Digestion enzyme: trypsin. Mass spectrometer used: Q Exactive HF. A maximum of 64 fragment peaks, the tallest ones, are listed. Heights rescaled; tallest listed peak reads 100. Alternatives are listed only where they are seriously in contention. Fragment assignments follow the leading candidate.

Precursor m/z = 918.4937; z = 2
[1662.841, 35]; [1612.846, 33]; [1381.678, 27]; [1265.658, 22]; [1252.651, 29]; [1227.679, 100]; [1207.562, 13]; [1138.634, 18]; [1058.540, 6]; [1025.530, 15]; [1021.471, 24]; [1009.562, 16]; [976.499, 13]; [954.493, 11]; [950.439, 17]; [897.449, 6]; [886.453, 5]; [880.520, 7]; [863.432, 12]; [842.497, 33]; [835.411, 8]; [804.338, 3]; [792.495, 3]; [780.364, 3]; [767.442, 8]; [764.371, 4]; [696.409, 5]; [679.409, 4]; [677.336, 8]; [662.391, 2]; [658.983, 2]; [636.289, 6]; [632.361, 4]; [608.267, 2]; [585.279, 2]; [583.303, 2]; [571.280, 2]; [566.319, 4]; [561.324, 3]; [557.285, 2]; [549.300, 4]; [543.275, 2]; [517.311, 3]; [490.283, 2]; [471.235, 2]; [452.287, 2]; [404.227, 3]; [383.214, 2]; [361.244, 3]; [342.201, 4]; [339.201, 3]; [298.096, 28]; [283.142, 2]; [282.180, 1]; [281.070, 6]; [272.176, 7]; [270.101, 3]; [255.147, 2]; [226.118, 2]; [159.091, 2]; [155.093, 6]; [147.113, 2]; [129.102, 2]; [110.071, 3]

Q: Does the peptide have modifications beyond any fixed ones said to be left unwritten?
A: No modifications to list.

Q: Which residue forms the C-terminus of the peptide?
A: Arginine, symbol R.

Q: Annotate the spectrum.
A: 110.071 is immonium H; 342.201 is b(3)+; 383.214 is y(3)+; 566.319 is b(5)-H2O+; 696.409 is y(6)+; 767.442 is y(7)+; 880.520 is y(8)+; 1009.562 is y(9)+; 1138.634 is y(10)+; 1252.651 is y(11)+; 1381.678 is y(12)+

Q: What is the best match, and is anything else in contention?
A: LLDLENEELASLLHAR (very high)